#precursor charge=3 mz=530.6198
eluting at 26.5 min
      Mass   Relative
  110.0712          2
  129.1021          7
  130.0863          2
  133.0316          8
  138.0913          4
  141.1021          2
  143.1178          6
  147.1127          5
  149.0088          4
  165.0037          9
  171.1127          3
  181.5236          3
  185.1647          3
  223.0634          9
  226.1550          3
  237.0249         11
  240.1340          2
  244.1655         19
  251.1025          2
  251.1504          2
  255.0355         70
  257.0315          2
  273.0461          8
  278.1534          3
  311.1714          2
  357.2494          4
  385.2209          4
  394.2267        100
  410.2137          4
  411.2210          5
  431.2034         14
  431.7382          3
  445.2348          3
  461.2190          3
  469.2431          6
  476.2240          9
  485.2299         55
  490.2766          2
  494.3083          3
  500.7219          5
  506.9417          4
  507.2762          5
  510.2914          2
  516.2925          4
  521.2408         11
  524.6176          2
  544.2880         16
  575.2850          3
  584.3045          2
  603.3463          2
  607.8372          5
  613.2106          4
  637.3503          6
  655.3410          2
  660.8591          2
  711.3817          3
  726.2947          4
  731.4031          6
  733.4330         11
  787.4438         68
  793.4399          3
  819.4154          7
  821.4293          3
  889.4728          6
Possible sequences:
1. APTTAAAAAAGVSSTKSK, probable
Modified residues: none | Elemental formula: C66H116N20O25 | Calculated mass: 1588.8420 Da | Backbone bonds with an ion: 8 of 17 | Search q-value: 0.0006 | From protein: Melanoma-associated antigen B2 (MAGEB2, O15479) | Position in protein: 65-82 | Species: Homo sapiens | Measured neutral mass: 1588.838 Da
Annotation: y1+ 147.1127; y6+ 637.3503; y8+ 793.4399; y15++ 660.8591; y16++ 711.3817; y17+++ 506.9417; b7+ 584.3045; b8+ 655.3410; y1-H2O+ 129.1021; y1-NH3+ 130.0863; a2+ 141.1021; prec-H2O+++ 524.6176; y17+++ M+1 507.2762

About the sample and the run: The sample originates from Homo sapiens. Sample details: strain: K562; material: whole cells; treatment: in vivo crosslinking with DSBSO; dose: 2 mM DSBSO; extract: DBCO bead affinity enrichment of crosslinked peptides, size exclusion fractionation; fraction: SEC fraction 10. The proteins had been digested by trypsin. Acquired on Orbitrap Eclipse with HCD.